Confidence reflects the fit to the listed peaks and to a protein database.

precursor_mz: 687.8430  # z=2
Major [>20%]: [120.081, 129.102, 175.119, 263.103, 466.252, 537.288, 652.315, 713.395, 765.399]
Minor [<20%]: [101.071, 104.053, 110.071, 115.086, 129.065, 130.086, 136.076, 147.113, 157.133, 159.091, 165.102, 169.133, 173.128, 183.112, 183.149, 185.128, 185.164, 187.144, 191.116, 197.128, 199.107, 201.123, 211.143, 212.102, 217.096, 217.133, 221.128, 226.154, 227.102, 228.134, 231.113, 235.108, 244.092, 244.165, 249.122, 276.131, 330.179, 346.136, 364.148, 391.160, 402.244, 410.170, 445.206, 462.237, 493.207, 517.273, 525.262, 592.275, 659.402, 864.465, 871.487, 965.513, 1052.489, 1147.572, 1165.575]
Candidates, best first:
- FDFTVIDAPGHR: 99%
Modifications: none | Molecular formula: C63H91N17O18 | Intensity explained: 55% | Cleavages seen: 8 of 11 | Protein: Elongation factor 1-alpha (PMIC02512_LOCUS172, A0A7S2TAP8) | Protein positions: 85-96
Fragment assignments: 120.08 imm(F), 537.29 y5, 765.40 y7, 652.32 y6, 263.10 b2, 175.12 y1, 466.25 y4, 864.47 y8, 173.13 int TV-CO, 965.51 y9, 235.11 a2, 201.12 int TV, 249.12 int FT, 493.21 b4-H2O, 231.11 int FT-H2O, 110.07 imm(H), 346.14 int DFT-H2O, 221.13 int FT-CO, 183.11 int TV-H2O, 410.17 b3, 592.28 b5-H2O, 364.15 int DFT

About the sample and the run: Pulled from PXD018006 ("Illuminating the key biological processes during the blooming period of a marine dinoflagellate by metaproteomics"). The biological source of the sample is Prorocentrum donghaiense. Sample details: material: cells (field phytoplankton); setting: coastal sea, dinoflagellate bloom area; extract: tryptic peptides, high-pH reversed-phase fraction. The peptides result from digestion with trypsin. MS instrument: Q Exactive HF | fragmentation: HCD.